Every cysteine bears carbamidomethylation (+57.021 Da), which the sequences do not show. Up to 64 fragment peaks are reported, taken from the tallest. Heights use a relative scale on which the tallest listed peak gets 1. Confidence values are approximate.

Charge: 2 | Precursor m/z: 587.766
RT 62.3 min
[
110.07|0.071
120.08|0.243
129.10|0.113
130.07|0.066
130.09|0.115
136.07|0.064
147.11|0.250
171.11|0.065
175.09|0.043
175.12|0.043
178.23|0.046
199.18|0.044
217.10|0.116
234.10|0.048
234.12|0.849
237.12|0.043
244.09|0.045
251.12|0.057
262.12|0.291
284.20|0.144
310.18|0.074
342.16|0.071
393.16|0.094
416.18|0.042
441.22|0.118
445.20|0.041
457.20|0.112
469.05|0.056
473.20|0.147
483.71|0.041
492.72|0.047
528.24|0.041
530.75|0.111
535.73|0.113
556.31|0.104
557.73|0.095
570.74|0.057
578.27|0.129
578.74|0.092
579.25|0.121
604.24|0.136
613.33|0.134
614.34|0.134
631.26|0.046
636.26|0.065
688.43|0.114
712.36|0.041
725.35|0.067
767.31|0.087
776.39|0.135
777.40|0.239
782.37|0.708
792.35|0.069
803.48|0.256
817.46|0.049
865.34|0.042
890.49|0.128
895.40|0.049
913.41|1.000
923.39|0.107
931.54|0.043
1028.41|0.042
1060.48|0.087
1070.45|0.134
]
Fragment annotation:
- y1 +K, 147.11
- y2 +Y, 310.18
- y3 +M, 441.22
- y4 +H, 578.27
- y5 +F, 725.35
- y6 +G, 782.37
- y7 +M, 913.41
- y7++, 457.20
- y8 +F, 1060.48
- y8++, 530.75
- b2 +NF, 262.12
- b3 +M, 393.16
- b7, 865.34
- b8 +Y, 1028.41
- y1-H2O, 129.10
- y1-NH3, 130.09
- a2, 234.12
- parent-NH3++, 579.25
- GFH internal, 342.16
- MGFH internal, 473.20
- imm. H, 110.07
- imm. F, 120.08
- imm. Y, 136.07
Match: NFMGFHMYK (firm, 99%)
PTMs: none; Formula: C55H75N13O12S2; Matched intensity: 59%; Order not fixed by the main ion series: none

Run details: The peptides come from proteins digested with trypsin. The spectra come from Orbitrap Fusion Lumos, and fragmentation was by HCD.